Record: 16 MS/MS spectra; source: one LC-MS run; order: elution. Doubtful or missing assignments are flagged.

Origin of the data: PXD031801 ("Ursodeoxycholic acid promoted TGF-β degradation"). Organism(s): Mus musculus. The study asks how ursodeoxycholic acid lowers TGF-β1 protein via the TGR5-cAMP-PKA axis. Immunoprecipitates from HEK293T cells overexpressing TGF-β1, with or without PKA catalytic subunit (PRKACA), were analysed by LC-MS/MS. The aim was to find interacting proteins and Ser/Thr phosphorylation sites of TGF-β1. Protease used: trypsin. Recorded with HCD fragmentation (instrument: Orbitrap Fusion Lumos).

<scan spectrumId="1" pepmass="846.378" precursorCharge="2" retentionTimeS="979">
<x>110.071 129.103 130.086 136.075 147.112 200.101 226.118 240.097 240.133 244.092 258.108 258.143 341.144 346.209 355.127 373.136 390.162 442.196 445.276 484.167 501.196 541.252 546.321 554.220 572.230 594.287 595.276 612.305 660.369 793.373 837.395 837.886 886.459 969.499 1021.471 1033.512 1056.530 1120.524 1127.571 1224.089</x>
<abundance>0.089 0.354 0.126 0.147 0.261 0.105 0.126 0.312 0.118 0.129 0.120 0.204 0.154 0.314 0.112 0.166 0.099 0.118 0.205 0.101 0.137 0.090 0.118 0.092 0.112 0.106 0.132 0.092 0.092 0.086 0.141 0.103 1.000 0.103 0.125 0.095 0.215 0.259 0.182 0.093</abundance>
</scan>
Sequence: [Acetyl]-NTDQASM[Oxidation]PENTVAQK 85% or none of these 15%
Mods: acetylation on the N-terminus and oxidation on M7 | Bonds covered: 11 of 14 | Neutral mass: 1690.741 Da
Labelled peaks: 886.459 -> y8, 129.103 -> y1-H2O, 346.209 -> y3, 240.097 -> b2-H2O, 147.112 -> y1, 1120.524 -> y10, 1056.530 -> y10-CH4SO, 445.276 -> y4, 258.143 -> y2-NH3, 1127.571 -> y11-CH4SO, 373.136 -> b3, 341.144 -> int. PEN, 501.196 -> b4, 244.092 -> int. DQ, 130.086 -> y1-NH3, 258.108 -> b2, 442.196 -> int. PENT, 546.321 -> y5, 355.127 -> b3-H2O, 572.230 -> b5, 200.101 -> int. QA, 969.499 -> y9-CH4SO, 484.167 -> b4-NH3, 1033.512 -> y9, 554.220 -> b5-H2O, 660.369 -> y6

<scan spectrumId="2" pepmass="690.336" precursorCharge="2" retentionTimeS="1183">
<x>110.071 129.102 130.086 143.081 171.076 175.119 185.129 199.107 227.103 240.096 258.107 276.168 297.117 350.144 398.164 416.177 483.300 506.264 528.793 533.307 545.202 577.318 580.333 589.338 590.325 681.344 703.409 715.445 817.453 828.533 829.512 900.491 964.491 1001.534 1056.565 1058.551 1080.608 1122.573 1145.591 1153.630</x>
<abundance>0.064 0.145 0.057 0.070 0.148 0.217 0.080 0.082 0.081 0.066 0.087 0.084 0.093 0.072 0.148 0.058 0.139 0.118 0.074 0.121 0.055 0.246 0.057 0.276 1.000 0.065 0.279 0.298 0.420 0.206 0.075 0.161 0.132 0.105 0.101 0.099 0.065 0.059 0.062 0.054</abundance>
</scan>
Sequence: [Delta:H(2)C(2)]-SGSGTM[Oxidation]NLGGSLTR 85% or none of these 15%
Mods: an acetaldehyde adduct on the N-terminus and oxidation on M6 | Bonds covered: 9 of 13 | Neutral mass: 1378.657 Da
Labelled peaks: 590.325 -> y6, 817.453 -> y8, 703.409 -> y7, 175.119 -> y1, 900.491 -> y9-CH4SO, 171.076 -> b2, 398.164 -> b5-H2O, 964.491 -> y9, 533.307 -> y5, 1001.534 -> y10-CH4SO, 297.117 -> b4-H2O, 258.107 -> b3, 276.168 -> y2, 143.081 -> a2, 240.096 -> b3-H2O, 1145.591 -> y12-CH4SO, 416.177 -> b5, 545.202 -> b6-H2O

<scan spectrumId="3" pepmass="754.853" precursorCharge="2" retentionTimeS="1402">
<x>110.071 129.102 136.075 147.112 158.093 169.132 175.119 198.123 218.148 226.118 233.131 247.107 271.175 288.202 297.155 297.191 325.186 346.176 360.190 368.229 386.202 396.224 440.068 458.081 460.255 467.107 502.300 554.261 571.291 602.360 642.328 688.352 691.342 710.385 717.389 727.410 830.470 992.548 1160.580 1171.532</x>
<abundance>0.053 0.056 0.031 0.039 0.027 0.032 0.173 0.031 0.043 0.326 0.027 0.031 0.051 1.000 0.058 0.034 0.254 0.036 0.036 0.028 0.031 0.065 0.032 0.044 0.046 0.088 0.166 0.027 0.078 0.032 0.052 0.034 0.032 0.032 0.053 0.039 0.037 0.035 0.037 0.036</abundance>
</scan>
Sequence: SGGM[Oxidation]SNELN[Deamidated]NIISR 80% or none of these 20%
Neutral mass: 1507.691 Da
Labelled peaks: 175.119 -> y1, 717.389 -> y6, 1160.580 -> y10, 830.470 -> y7, 602.360 -> y5, 158.093 -> y1-NH3

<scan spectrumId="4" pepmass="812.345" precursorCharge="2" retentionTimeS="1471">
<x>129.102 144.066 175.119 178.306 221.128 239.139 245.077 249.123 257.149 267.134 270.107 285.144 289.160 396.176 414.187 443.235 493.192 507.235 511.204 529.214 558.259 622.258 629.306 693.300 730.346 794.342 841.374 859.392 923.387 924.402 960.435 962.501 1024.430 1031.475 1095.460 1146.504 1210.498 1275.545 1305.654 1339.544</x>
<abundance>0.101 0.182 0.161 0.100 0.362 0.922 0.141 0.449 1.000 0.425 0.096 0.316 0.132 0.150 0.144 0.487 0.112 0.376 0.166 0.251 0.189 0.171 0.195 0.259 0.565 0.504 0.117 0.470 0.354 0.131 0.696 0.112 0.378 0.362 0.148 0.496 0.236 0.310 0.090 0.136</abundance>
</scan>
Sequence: [Acetyl]-ELEDATETADAM[Oxidation]NR 35% or none of these 65%
Neutral mass: 1622.675 Da
Labelled peaks: 257.149 -> a2, 960.435 -> y9-CH4SO, 730.346 -> y7-CH4SO, 794.342 -> y7, 1146.504 -> y11-CH4SO, 443.235 -> y4-CH4SO, 859.392 -> y8-CH4SO, 267.134 -> b2-H2O, 1024.430 -> y9, 507.235 -> y4, 1031.475 -> y10-CH4SO, 923.387 -> y8, 285.144 -> b2, 1275.545 -> y12-CH4SO, 693.300 -> y6, 529.214 -> b4, 1210.498 -> y11, 558.259 -> y5-CH4SO, 144.066 -> a1, 622.258 -> y5, 511.204 -> b4-H2O, 175.119 -> y1, 396.176 -> b3-H2O, 1095.460 -> y10, 414.187 -> b3, 245.077 -> int. ED, 1339.544 -> y12, 289.160 -> y2

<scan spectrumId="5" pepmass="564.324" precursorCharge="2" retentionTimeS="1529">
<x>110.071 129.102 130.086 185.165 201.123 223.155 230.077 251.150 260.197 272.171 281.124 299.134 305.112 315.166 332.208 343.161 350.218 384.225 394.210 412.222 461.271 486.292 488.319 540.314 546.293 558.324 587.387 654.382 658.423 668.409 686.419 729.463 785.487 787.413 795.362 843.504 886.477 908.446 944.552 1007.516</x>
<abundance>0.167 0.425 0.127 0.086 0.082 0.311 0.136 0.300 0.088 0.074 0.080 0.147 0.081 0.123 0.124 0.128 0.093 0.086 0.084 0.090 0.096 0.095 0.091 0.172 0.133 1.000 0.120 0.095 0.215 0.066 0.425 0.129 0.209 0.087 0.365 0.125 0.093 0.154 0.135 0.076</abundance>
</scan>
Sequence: GGDLVKPGGSLK 99%
Mods: none | Bonds covered: 6 of 11 | Neutral mass: 1126.633 Da
Labelled peaks: 558.324 -> y6, 129.102 -> y1-H2O, 686.419 -> y7, 785.487 -> y8, 540.314 -> y6-H2O, 299.134 -> int. PGGS, 230.077 -> b3, 343.161 -> b4, 130.086 -> y1-NH3, 315.166 -> a4, 461.271 -> y5, 260.197 -> y2, 668.409 -> y7-H2O

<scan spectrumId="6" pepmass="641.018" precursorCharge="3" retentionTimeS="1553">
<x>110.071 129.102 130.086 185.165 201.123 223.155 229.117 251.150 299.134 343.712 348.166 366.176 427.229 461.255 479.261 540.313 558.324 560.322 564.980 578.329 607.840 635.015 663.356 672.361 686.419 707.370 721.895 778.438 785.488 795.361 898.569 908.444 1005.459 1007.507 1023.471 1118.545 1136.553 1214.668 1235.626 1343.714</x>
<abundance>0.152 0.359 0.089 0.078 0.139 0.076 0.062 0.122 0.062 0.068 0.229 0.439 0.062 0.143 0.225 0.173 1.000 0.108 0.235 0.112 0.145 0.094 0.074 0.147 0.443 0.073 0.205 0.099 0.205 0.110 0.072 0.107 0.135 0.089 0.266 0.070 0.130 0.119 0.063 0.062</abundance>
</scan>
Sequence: unknown
Neutral mass: 1920.032 Da

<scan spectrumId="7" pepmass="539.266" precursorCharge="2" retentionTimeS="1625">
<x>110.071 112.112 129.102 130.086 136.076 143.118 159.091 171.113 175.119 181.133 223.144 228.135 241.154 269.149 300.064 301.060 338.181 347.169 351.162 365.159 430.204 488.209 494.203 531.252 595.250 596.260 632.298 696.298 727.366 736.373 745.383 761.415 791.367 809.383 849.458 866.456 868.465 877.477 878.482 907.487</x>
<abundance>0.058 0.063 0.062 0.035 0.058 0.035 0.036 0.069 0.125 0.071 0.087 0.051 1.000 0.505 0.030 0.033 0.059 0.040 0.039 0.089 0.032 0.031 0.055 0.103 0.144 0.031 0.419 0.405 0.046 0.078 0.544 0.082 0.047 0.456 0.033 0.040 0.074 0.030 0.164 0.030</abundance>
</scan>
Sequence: [Delta:H(2)C(2)]-ELLTTM[Oxidation]GDR 85% or none of these 15%
Mods: an acetaldehyde adduct on the N-terminus and oxidation on M6 | Bonds covered: 6 of 8 | Neutral mass: 1076.517 Da
Labelled peaks: 241.154 -> a2, 745.383 -> y7-CH4SO, 269.149 -> b2, 809.383 -> y7, 632.298 -> y6-CH4SO, 696.298 -> y6, 595.250 -> y5, 175.119 -> y1, 531.252 -> y5-CH4SO, 494.203 -> y4, 791.367 -> y7-H2O, 347.169 -> y3, 430.204 -> y4-CH4SO

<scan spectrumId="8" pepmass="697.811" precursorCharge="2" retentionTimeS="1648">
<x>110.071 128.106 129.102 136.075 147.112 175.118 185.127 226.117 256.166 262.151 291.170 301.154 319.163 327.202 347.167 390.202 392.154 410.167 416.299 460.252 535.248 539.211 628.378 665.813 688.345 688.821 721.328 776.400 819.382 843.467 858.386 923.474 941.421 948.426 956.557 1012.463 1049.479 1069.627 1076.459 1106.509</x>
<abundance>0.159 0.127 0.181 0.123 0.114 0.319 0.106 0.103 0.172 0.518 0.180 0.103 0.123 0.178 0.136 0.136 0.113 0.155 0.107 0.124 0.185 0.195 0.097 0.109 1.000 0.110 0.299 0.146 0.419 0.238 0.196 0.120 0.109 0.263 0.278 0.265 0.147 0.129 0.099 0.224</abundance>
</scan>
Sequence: [Acetyl]-IYAM[Oxidation]HWGTDSR 85% or none of these 15%
Mods: acetylation on the N-terminus and oxidation on M4 | Bonds covered: 7 of 10 | Neutral mass: 1393.607 Da
Labelled peaks: 262.151 -> y2, 175.118 -> y1, 721.328 -> y6, 1012.463 -> y9-CH4SO, 858.386 -> y7, 535.248 -> y5, 291.170 -> a2, 110.071 -> immonium H, 390.202 -> b3, 128.106 -> a1, 136.075 -> immonium Y, 319.163 -> b2, 665.813 -> p-CH4SO²⁺, 941.421 -> y8-CH4SO, 301.154 -> b2-H2O, 1076.459 -> y9

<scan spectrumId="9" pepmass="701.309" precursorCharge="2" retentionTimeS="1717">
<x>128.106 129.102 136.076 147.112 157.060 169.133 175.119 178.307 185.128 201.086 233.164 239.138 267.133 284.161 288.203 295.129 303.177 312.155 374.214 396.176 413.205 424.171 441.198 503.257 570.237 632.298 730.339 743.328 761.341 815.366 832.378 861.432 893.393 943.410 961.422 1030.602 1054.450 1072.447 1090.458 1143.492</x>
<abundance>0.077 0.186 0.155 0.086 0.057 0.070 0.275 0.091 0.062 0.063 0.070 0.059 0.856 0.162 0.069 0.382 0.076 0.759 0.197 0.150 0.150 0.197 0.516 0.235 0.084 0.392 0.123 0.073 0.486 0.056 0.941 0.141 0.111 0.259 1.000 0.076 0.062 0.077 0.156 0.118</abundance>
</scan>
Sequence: EEAQREAEM[Oxidation]HR 65% or none of these 35%
Neutral mass: 1400.603 Da
Labelled peaks: 175.119 -> y1, 943.410 -> b8, 1090.458 -> b9, 570.237 -> y4-H2O, 1072.447 -> b9-H2O, 743.328 -> b6

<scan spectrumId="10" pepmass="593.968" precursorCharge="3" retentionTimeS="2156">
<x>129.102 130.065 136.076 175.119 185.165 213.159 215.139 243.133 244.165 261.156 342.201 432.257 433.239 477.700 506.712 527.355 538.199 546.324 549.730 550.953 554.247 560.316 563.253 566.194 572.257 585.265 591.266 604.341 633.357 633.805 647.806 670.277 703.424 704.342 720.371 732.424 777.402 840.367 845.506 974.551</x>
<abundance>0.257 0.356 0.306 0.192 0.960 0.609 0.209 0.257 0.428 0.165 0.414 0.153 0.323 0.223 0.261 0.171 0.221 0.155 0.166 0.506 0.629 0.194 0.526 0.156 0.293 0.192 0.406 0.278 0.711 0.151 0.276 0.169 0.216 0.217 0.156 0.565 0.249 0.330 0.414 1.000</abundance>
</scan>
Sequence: GAPPSSN[Deamidated]IEDFHGLLPK 30% or GAPPSSNIEDFHGLLPK at M+1 10% or none of these 60%
Neutral mass: 1778.882 Da
Labelled peaks, taking the likeliest candidate: 244.165 -> y2, 129.102 -> y1-H2O, 527.355 -> y5, 720.371 -> y13-H2O²⁺

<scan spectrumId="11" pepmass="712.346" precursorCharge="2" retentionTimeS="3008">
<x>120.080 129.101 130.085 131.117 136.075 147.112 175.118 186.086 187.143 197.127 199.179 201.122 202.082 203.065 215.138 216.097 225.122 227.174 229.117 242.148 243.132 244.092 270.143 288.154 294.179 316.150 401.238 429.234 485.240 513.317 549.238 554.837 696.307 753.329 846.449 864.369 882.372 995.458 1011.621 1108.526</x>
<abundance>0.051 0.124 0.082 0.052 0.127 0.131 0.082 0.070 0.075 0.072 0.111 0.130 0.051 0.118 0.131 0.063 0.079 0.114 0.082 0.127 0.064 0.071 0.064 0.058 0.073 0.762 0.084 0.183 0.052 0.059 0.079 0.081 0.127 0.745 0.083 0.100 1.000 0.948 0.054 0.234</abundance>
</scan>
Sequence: SDLLLEGFN[Ammonia-loss]NYR 35% or SDLLLEGFNN[Ammonia-loss]YR 35% or none of these 30%
Neutral mass: 1422.677 Da
Labelled peaks, taking the likeliest candidate: 882.372 -> y7, 995.458 -> y8, 316.150 -> b3, 753.329 -> y6, 1108.526 -> y9, 429.234 -> b4, 215.138 -> int. LE-CO, 201.122 -> int. DL-CO, 696.307 -> y5, 136.075 -> immonium Y, 203.065 -> b2, 227.174 -> int. LL, 199.179 -> int. LL-CO, 864.369 -> y7-H2O, 401.238 -> a4, 175.118 -> y1, 229.117 -> int. DL, 225.122 -> int. LE-H2O, 549.238 -> y4, 243.132 -> int. LE, 288.154 -> a3, 120.080 -> immonium F

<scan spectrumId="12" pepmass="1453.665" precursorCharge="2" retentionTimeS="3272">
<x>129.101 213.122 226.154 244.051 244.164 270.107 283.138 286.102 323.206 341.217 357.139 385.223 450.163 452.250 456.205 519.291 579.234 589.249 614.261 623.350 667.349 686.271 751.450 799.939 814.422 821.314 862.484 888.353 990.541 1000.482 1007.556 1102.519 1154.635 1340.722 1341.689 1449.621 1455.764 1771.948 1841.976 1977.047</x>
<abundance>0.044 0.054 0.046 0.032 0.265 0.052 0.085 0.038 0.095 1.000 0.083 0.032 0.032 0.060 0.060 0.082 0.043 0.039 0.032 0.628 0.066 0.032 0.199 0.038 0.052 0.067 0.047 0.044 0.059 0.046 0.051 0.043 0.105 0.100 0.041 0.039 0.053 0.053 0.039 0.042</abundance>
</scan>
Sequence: ASQSLDYDGDSYMNWYQQKPGQPPK at M+3 45% or ASQ[Deamidated]SLDYDGDSYMNWYQQKPGQPPK at M+2 15% or none of these 40%
Neutral mass: 2905.315 Da (M+3 peak)
Labelled peaks, taking the likeliest candidate: 341.217 -> y3, 623.350 -> y6, 244.164 -> y2, 751.450 -> y7, 323.206 -> y3-H2O, 283.138 -> int. PGQ, 357.139 -> b4-NH3, 452.250 -> y4-NH3, 990.541 -> y9-NH3, 270.107 -> b3-NH3, 1007.556 -> y9, 862.484 -> y8-NH3, 226.154 -> y2-H2O, 129.101 -> y1-H2O

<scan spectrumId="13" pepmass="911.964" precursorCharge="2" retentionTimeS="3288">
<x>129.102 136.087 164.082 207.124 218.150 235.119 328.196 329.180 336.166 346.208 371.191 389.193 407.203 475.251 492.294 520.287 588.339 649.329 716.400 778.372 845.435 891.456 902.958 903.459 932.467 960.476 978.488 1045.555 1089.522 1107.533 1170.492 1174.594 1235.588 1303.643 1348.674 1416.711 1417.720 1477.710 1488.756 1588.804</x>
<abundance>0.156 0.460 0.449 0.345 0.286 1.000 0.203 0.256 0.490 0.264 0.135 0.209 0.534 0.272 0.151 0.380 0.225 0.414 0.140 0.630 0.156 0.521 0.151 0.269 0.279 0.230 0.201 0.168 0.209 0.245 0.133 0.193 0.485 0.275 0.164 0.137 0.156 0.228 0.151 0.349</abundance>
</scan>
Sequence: [Delta:H(2)C(2)]-HATALEELSEQLEQAK 85% or none of these 15%
Mods: an acetaldehyde adduct on the N-terminus | Bonds covered: 14 of 15 | Neutral mass: 1821.913 Da
Labelled peaks: 235.119 -> b2, 778.372 -> b7, 407.203 -> b4, 891.456 -> b8, 336.166 -> b3, 1235.588 -> b11, 136.087 -> a1, 164.082 -> b1, 649.329 -> b6, 520.287 -> b5, 1588.804 -> y14, 207.124 -> a2, 218.150 -> y2, 932.467 -> y8, 1303.643 -> y11, 475.251 -> y4, 903.459 -> p-H2O²⁺ iso1, 346.208 -> y3, 329.180 -> y3-NH3, 1107.533 -> b10, 960.476 -> b9-H2O, 1477.710 -> b13, 588.339 -> y5, 389.193 -> b4-H2O, 1089.522 -> b10-H2O, 328.196 -> y3-H2O, 978.488 -> b9, 1174.594 -> y10, 1045.555 -> y9, 1348.674 -> b12, 129.102 -> y1-H2O, 845.435 -> y7, 1417.720 -> y12 iso1, 902.958 -> p-H2O²⁺, 492.294 -> a5, 716.400 -> y6, 1416.711 -> y12, 371.191 -> int. EQL

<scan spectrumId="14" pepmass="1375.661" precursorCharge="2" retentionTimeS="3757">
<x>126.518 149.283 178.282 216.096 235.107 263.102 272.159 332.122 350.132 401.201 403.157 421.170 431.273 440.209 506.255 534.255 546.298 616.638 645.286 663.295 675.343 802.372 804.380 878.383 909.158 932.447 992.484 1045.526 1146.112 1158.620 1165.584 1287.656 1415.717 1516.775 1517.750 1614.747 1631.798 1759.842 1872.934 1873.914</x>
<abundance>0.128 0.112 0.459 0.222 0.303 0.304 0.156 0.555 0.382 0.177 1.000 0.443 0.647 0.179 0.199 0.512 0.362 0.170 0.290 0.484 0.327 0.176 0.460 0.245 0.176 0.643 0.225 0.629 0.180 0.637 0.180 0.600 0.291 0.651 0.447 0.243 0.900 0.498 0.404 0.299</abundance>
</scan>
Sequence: DFSALESQLQDTQELLQEEN[Deamidated]RQK 98%
Mods: deamidation on N20 | Bonds covered: 18 of 22 | Neutral mass: 2749.307 Da
Labelled peaks: 403.157 -> b4-H2O, 1631.798 -> y13, 1516.775 -> y12, 431.273 -> y3, 932.447 -> y7, 1158.620 -> y9, 1045.526 -> y8, 1287.656 -> y10, 332.122 -> b3-H2O, 534.255 -> b5, 1759.842 -> y14, 663.295 -> b6, 804.380 -> y6, 421.170 -> b4, 1872.934 -> y15, 350.132 -> b3, 546.298 -> y4, 675.343 -> y5, 263.102 -> b2, 235.107 -> a2, 1415.717 -> y11, 645.286 -> b6-H2O, 878.383 -> b8, 1614.747 -> y13-NH3, 992.484 -> y16-NH3²⁺, 216.096 -> int. SQ, 1165.584 -> y19²⁺, 401.201 -> int. SALE, 272.159 -> int. SAL

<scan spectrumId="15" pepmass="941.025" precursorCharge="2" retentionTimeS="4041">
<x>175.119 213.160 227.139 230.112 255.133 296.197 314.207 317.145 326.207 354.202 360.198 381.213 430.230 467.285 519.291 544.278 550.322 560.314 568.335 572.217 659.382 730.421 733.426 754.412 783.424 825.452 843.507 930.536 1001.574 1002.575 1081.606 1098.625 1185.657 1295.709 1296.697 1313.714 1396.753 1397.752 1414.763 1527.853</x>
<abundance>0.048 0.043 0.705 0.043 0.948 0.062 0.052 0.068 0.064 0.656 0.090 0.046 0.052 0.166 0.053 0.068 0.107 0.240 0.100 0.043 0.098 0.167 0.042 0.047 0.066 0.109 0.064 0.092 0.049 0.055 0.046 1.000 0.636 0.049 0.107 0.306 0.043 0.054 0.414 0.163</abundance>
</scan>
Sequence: [Delta:H(2)C(2)]-DIVLTQSPASLAVSLGQR 85% or none of these 15%
Mods: an acetaldehyde adduct on the N-terminus | Bonds covered: 14 of 17 | Neutral mass: 1880.035 Da
Labelled peaks: 1098.625 -> y11, 255.133 -> b2, 227.139 -> a2, 354.202 -> b3, 1185.657 -> y12, 1414.763 -> y14, 1313.714 -> y13, 560.314 -> y5, 730.421 -> y7, 467.285 -> b4, 1527.853 -> y15, 550.322 -> b5-H2O, 1296.697 -> y13-NH3, 568.335 -> b5, 659.382 -> y6, 930.536 -> y9, 360.198 -> y3, 317.145 -> int. TQS, 783.424 -> b7, 326.207 -> a3, 843.507 -> y8, 296.197 -> int. VLT-H2O, 1002.575 -> y10 iso1, 1397.752 -> y14-H2O iso1, 314.207 -> int. VLT, 430.230 -> int. LTQS, 1001.574 -> y10, 1295.709 -> y13-H2O, 175.119 -> y1, 1081.606 -> y11-NH3, 230.112 -> int. TQ, 1396.753 -> y14-H2O, 213.160 -> int. IV

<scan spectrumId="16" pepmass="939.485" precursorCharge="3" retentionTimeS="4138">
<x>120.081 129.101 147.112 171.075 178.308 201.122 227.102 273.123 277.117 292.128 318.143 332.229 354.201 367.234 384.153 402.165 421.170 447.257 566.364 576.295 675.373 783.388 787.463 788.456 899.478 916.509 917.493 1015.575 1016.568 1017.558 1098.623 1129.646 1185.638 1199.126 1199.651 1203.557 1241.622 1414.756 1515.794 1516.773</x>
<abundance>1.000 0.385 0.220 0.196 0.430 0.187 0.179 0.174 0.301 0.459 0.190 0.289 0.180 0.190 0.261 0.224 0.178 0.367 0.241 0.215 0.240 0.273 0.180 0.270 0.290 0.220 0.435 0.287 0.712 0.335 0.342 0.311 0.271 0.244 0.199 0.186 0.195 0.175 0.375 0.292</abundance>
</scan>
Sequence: NGFEPASLKEEVGEEAIVELVEN[Deamidated]GKK 90%
Mods: deamidation on N23 | Bonds covered: 10 of 25 | Neutral mass: 2815.433 Da
Labelled peaks: 120.081 -> immonium F, 1016.568 -> y9, 917.493 -> y8, 129.101 -> y1-H2O, 1515.794 -> y14, 447.257 -> y4, 1129.646 -> y10, 277.117 -> int. FE, 899.478 -> y8-H2O, 332.229 -> y3, 788.456 -> y7, 675.373 -> y6, 147.112 -> y1, 576.295 -> y5, 201.122 -> int. SL, 227.102 -> int. EP